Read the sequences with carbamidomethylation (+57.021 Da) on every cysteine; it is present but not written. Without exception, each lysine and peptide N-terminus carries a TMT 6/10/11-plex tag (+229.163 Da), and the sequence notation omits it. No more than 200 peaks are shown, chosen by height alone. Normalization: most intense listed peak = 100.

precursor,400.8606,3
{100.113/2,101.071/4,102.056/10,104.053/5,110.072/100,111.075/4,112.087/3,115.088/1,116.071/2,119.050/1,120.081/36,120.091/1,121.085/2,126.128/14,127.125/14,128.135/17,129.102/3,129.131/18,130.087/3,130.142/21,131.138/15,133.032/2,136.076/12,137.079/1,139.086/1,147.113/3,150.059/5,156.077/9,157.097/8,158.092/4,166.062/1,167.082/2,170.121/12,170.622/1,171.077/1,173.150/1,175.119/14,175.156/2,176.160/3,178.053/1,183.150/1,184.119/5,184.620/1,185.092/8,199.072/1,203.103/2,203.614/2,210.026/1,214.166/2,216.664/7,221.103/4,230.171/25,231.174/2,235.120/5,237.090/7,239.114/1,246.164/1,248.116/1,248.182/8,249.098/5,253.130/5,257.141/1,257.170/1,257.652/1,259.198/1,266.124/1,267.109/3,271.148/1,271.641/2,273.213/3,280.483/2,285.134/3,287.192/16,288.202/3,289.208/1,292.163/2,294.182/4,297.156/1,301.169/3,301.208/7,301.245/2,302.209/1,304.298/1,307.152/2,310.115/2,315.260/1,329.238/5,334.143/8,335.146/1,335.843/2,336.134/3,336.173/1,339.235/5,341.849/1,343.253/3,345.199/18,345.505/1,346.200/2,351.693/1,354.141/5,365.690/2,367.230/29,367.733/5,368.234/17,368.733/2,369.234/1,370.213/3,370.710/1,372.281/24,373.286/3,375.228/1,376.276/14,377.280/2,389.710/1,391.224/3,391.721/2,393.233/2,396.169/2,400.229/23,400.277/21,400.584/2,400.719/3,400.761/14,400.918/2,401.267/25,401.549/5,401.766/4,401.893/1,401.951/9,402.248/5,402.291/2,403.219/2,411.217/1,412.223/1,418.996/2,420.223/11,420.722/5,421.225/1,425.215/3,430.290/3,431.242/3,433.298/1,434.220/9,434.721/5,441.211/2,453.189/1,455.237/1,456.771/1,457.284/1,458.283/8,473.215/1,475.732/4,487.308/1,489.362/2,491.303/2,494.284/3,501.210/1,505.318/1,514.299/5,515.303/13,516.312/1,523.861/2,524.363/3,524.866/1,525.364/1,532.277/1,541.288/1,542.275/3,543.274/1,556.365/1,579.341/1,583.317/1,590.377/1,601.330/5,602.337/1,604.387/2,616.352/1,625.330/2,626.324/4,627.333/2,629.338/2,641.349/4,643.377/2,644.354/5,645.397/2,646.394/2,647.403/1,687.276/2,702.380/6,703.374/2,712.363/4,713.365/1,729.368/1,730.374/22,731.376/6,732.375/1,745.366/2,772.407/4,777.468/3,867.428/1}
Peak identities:
* 102.06 = imm E
* 104.05 = imm M
* 110.07 = imm H
* 111.08 = imm H iso1
* 120.08 = imm F
* 121.09 = imm F iso1
* 126.13 = reporter
* 127.13 = reporter
* 128.14 = reporter
* 129.13 = reporter
* 130.14 = reporter
* 131.14 = reporter
* 150.06 = y1
* 184.12 = b1(2+)
* 184.62 = b1(2+) iso1
* 230.17 = cleaved tag
* 231.17 = cleaved tag iso1
* 237.09 = y2
* 257.65 = b2(2+)
* 292.16 = b3-18(2+)
* 301.17 = b3(2+)
* 334.14 = y3
* 335.15 = y3 iso1
* 339.24 = a1
* 354.14 = int. SEH
* 365.69 = b4(2+)
* 367.23 = b1
* 425.22 = b5-18(2+)
* 434.22 = b5(2+)
* 434.72 = b5(2+) iso1
* 453.19 = y4-18
* 501.21 = int. FSEH
* 514.30 = b2
* 583.32 = b3-18
* 601.33 = b3
* 602.34 = b3 iso1
* 687.28 = y6
* 702.38 = a4
* 712.36 = b4-18
* 713.37 = b4-18 iso1
* 730.37 = b4
* 731.38 = b4 iso1
* 732.38 = b4 iso2
* 867.43 = b5
Possible peptides: {"HFSEHPSM": "99%"}
Precursor error: +0.3 ppm; Matched intensity: 43%; Backbone bonds with an ion: 7 of 7; Protein match: 17S U2 SnRNP complex component HTATSF1 (Htatsf1, A6KSQ2); Protein's organism: Rattus norvegicus; Observed mass: 1199.560 Da

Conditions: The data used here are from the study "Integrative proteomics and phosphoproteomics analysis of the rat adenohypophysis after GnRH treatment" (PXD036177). The sample was taken from Rattus norvegicus. Sample details: material: adenohypophysis; multiplexed conditions: negative control and GnRH (gonadorelin) treated. The digestion used trypsin. Mass spectrometer Q Exactive HF, fragmentation HCD.